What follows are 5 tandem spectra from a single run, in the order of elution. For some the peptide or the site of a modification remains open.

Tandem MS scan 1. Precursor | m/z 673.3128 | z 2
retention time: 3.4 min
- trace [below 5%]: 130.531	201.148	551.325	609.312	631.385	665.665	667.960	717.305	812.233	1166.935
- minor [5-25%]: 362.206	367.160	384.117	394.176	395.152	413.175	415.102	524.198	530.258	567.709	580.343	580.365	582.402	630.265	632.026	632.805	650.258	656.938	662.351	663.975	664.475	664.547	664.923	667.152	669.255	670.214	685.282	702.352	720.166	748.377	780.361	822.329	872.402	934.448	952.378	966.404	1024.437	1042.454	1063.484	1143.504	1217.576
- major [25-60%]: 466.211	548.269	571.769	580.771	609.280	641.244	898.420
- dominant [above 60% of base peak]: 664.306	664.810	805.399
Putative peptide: QGPEESGLGE(cam)GTK
Est. probability: 0.30
Competing matches: QGPEESGLGEGTK(cam) (0.10); another sequence or form (0.60)
The site of the modification is ambiguous.
Peaks accounted for for the first candidate: [(805.399, "y8+"), (664.810, "precursor-NH3++"), (664.306, "precursor-H2O++"), (580.771, "y11++"), (609.280, "y12++"), (571.769, "y11-H2O++"), (548.269, "y5+"), (685.282, "b7+"), (530.258, "y5-H2O+"), (394.176, "b4-H2O+"), (780.361, "b8-H2O+"), (934.448, "y9+"), (1063.484, "y10+"), (1143.504, "y11-NH3+"), (524.198, "b5-NH3+"), (1217.576, "y12+"), (1024.437, "b10-NH3+"), (395.152, "b4-NH3+")]

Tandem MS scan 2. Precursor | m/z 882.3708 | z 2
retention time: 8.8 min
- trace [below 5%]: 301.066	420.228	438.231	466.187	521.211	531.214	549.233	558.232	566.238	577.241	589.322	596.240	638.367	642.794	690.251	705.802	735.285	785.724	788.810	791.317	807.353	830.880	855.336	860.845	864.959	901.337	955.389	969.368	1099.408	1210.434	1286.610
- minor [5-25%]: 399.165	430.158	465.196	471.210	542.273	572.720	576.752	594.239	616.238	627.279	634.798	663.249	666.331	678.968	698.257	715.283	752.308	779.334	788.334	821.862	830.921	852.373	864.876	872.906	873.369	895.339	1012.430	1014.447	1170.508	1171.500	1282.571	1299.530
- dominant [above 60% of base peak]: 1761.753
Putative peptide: TSFEEGTGEC(cam)EVFSK(cam)
Est. probability: 0.10
Competing matches: TSFEEGTGE(cam)C(cam)EVFSK (0.10); TSFEEGTGEC(cam)E(cam)VFSK (0.10); another sequence or form (0.70)
The site of the modification is ambiguous.
Peaks accounted for for the first candidate: [(1012.430, "y8+"), (873.369, "precursor-H2O++"), (1170.508, "y10+"), (594.239, "b5+"), (465.196, "b4+"), (788.334, "y13++"), (576.752, "y10-H2O++"), (779.334, "y13-H2O++"), (752.308, "b7+"), (438.231, "y3+"), (577.241, "y10-NH3++"), (420.228, "y3-H2O+"), (791.317, "b8-H2O+")]

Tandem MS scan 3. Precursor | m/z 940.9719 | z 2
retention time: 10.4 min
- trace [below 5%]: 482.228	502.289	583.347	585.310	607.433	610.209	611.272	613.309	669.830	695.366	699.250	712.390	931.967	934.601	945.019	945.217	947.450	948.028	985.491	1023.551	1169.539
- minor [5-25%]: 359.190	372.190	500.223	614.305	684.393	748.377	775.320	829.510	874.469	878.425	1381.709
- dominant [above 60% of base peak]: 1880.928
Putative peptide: ELQELVQYPVEH(cam)PDK
Est. probability: 0.25
Competing matches: ELQELVQYPVE(cam)HPDK (0.10); another sequence or form (0.65)
The site of the modification is ambiguous.
Peaks accounted for for the first candidate: [(1880.928, "precursor+"), (878.425, "y7+"), (500.223, "b4+"), (1381.709, "y11+"), (359.190, "y3+"), (1169.539, "y9+"), (931.967, "precursor-H2O++"), (613.309, "b5+"), (482.228, "b4-H2O+"), (985.491, "b8-H2O+"), (695.366, "b6-NH3+"), (712.390, "b6+")]

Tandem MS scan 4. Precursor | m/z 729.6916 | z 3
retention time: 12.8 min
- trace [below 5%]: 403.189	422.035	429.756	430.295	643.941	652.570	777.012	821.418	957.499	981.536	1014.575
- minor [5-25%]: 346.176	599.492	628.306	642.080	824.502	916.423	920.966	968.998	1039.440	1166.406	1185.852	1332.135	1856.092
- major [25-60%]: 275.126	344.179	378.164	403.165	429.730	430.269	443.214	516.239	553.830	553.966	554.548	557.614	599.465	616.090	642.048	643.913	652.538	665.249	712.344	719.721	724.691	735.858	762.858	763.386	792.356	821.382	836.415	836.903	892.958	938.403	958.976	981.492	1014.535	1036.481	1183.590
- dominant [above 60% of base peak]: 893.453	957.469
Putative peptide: C(cam)LELFTELAED(cam)KENYKK
Est. probability: 0.15
Competing matches: C(cam)LELFTELAEDKE(cam)NYKK (0.10); C(cam)LELFTELAEDK(cam)ENYKK (0.05); C(cam)LELFTELAEDKENYK(cam)K (0.05); another sequence or form (0.65)
The site of the modification is ambiguous.
Peaks accounted for for the first candidate: [(957.469, "y15++"), (403.165, "b3+"), (712.344, "y11++"), (981.492, "y7+"), (836.415, "y13++"), (892.958, "y14++"), (516.239, "b4+")]

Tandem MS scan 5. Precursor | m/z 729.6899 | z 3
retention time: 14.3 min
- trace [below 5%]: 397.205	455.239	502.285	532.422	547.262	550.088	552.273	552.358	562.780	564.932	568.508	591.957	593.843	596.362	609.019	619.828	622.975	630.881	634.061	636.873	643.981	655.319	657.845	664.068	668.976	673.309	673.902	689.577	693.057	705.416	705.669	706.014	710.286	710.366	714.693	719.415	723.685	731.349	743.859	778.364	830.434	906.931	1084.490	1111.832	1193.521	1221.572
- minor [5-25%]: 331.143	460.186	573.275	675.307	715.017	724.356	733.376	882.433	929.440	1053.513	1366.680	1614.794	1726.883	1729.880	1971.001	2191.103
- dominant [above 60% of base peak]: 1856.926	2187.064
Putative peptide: (cam)-C(cam)LELFTELAEDKENYKK
Est. probability: 0.35
Competing matches: another sequence or form (0.65)
Peaks accounted for: [(2187.064, "precursor+"), (1856.926, "y15+"), (1614.794, "y13+"), (1366.680, "y11+"), (460.186, "b3+"), (1053.513, "y8+"), (573.275, "b4+"), (331.143, "b2+"), (562.780, "y9++"), (723.685, "precursor-H2O+++")]

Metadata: In terms of species, the sample is from Mus musculus. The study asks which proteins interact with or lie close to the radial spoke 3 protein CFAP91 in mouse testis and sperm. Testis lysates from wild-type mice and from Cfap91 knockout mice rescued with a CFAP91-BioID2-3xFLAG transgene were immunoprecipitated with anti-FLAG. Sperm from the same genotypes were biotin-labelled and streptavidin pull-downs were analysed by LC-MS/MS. The sample: method: nanoLC-MS/MS, timsTOF Pro. Proteins were subjected to digestion with trypsin.